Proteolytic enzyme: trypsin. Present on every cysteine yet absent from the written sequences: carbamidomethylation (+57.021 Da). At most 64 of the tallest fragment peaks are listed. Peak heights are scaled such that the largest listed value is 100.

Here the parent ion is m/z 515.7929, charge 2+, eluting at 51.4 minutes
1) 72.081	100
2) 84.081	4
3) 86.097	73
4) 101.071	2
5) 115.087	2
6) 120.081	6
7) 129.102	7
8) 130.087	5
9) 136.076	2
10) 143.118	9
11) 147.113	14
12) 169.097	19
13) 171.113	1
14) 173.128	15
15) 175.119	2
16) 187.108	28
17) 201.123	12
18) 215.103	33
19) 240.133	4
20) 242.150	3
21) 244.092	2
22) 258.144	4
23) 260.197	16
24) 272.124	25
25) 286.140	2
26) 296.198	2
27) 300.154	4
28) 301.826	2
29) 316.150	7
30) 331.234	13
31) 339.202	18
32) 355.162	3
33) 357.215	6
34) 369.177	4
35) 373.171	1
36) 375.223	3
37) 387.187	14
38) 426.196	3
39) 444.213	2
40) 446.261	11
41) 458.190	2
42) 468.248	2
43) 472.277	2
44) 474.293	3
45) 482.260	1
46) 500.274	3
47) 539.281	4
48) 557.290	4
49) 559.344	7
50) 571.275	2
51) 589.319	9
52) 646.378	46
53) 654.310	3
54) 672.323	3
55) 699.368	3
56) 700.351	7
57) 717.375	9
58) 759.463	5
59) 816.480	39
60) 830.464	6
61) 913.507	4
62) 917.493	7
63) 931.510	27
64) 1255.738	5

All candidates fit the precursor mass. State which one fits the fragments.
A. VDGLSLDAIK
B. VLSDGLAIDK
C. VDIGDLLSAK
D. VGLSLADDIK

Answer: A, VDGLSLDAIK.

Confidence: 99%
Assigned peaks:
- imm. V, 72.08
- imm. K-17, 84.08
- imm. L/I, 86.10
- y1-18, 129.10
- y1-17, 130.09
- int GL-28, 143.12
- y1, 147.11
- int GL, 171.11
- int LS-28, 173.13
- a2, 187.11
- int LS, 201.12
- b2, 215.10
- int GLS-18, 240.13
- int GLS, 258.14
- y2, 260.20
- b3, 272.12
- int DGL, 286.14
- int LDA, 300.15
- int SLD, 316.15
- y3, 331.23
- int DGLS, 373.17
- int SLDA, 387.19
- y4, 446.26
- y5, 559.34
- y6, 646.38
- b7, 700.35
- y7, 759.46
- y8, 816.48
- y9-18, 913.51
- y9, 931.51